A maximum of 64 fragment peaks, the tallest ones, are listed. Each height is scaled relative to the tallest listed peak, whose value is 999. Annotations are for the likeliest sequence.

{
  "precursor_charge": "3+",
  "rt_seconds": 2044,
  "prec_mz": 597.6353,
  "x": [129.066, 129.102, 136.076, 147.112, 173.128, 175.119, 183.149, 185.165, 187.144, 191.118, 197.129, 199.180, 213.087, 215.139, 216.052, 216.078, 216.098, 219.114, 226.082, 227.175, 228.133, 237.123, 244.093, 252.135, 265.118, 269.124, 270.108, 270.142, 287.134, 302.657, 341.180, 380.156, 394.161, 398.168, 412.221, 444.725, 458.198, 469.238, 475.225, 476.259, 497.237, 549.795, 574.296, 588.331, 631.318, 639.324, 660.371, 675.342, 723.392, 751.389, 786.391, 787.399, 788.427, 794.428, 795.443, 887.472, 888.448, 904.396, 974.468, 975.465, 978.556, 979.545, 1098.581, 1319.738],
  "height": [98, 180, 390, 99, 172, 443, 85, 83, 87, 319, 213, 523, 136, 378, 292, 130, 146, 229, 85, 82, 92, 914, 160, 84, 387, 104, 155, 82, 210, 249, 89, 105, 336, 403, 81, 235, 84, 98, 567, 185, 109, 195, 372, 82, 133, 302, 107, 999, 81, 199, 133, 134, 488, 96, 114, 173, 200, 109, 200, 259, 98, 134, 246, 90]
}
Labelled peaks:
175.119 → y1
475.225 → y4
574.296 → y5
675.342 → y6
788.427 → y7
265.118 → b2
394.161 → b3
904.396 → b8
287.134 → y2-17
458.198 → y4-17
237.123 → a2
270.108 → internal PDG
398.168 → internal PDGQ
497.237 → internal PDGQV
136.076 → Imm-Y
Possible sequences:
* TYELPDGQVITVGNER - 99%
Modified residues: none
Calculated monoisotopic mass: 1789.8846 Da
Mass error: -0.3 ppm
Share of listed intensity explained: 43%
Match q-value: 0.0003
Neutral mass: 1789.884 Da

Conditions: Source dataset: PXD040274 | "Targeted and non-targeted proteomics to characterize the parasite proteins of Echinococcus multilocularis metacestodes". The sample is from Echinococcus multilocularis. Enzyme: trypsin. Peptide fragmentation: HCD.